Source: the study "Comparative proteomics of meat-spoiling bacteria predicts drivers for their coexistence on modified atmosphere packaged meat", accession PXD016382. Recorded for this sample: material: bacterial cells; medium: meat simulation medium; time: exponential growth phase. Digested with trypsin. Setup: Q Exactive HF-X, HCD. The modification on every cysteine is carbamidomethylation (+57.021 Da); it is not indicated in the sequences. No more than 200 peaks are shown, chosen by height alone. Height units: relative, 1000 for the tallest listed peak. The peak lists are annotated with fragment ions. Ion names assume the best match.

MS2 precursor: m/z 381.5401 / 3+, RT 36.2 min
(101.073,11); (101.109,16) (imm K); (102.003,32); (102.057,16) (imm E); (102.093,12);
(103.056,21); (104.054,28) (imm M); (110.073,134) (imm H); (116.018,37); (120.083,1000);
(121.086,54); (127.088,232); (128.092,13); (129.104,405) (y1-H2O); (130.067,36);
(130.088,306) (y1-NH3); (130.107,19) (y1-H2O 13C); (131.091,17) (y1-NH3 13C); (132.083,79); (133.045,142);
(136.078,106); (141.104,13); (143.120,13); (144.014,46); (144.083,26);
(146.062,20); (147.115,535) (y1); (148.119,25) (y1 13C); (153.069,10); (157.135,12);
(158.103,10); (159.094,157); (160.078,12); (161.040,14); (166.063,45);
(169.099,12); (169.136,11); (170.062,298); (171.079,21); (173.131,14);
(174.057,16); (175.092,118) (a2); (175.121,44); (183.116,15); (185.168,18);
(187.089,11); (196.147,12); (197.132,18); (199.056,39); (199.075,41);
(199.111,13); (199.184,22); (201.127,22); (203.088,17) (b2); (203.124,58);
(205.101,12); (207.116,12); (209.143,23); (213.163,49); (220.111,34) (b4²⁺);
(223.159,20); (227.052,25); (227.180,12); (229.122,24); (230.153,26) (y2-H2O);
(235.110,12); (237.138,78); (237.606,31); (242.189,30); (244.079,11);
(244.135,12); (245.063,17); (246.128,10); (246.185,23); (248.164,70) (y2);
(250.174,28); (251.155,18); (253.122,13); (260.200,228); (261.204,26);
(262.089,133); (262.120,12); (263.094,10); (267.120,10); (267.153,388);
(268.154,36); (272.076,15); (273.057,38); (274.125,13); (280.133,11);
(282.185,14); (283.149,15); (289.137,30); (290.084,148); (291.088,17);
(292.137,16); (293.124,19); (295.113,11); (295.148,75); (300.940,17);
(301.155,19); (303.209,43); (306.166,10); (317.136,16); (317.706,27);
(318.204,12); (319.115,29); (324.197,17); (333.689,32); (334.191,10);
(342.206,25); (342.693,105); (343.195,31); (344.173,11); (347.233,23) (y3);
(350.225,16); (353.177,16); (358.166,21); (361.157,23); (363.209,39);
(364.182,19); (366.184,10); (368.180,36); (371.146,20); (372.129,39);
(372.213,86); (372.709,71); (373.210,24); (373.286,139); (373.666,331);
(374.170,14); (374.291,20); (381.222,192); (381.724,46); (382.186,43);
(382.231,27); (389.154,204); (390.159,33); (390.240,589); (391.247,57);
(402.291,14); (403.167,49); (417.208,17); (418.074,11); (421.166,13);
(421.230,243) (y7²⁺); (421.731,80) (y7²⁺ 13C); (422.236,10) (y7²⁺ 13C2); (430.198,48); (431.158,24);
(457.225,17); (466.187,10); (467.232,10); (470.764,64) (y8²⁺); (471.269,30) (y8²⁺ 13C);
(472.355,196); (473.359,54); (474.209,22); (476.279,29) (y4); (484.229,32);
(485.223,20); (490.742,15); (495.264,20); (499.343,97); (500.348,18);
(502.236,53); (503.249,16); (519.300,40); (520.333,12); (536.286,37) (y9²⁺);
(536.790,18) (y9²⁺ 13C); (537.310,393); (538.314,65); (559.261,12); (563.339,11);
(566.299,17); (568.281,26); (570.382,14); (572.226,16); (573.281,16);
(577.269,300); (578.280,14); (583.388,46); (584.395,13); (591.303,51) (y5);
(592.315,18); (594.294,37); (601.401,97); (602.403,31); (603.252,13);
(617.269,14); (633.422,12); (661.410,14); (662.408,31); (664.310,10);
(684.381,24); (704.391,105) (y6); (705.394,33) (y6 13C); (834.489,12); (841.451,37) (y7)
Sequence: AMVHIDEVTK - high, 99%
Modifications: none | Molecular formula: C49H83N13O16S | Share of listed intensity explained: 22% | Bonds covered: 9 of 9 | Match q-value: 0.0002 | From protein: RNA polymerase sigma factor SigA (rpoD, A0AAW9K4B5) | Taxon: Carnobacterium maltaromaticum